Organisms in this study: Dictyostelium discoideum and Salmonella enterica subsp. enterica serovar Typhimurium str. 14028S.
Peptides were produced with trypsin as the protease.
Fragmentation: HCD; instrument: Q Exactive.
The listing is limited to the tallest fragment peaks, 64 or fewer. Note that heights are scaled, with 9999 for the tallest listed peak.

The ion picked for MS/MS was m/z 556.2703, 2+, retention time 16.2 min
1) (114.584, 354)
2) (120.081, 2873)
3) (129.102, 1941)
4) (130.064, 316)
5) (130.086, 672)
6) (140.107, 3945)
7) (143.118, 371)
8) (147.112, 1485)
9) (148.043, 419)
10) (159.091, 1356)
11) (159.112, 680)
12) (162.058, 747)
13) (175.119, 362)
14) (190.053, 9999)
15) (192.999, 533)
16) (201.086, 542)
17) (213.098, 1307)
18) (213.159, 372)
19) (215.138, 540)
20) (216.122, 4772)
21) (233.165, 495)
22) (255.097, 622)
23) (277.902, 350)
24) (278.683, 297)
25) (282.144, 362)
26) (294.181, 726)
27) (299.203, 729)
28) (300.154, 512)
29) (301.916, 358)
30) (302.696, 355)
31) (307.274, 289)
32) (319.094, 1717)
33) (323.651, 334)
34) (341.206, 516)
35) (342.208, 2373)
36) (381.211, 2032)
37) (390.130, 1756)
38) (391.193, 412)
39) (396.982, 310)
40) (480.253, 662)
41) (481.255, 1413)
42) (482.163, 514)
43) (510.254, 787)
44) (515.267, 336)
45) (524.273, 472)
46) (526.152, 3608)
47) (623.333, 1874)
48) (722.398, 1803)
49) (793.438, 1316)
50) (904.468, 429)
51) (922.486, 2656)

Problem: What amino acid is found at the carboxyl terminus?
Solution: Residue: lysine (K).

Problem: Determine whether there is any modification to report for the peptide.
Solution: Yes; acetylation on the N-terminus and oxidation on M1.

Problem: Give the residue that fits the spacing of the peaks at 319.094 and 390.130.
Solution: The separation is 71.036, consistent with alanine (A) at residue mass 71.037.

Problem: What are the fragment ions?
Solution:
immonium F: 120.081
y1-18: 129.102
y1-17: 130.086
y1: 147.112
a1: 162.058
b1: 190.053
int EA: 201.086
int VI: 213.159
b2-64: 255.097
int EAV-18: 282.144
y2: 294.181
int EAV: 300.154
b2: 319.094
y3: 381.211
b3: 390.130
y4: 510.254
y5: 623.333
y6: 722.398
y7: 793.438
y8-18: 904.468
y8: 922.486

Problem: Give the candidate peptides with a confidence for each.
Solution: [Acetyl]-M[Oxidation]EAVIESFK
Est. probability: 99%
Not ruled out: none close

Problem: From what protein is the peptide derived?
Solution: Peptidase A22B family protein (DDB_G0292836, Q54CN9, Dictyostelium discoideum), residues 1 to 9.

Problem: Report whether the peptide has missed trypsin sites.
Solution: The peptide contains none.

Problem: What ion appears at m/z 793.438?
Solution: m/z 793.438 is y7: the last 7 residues (AVIESFK), charge 1+.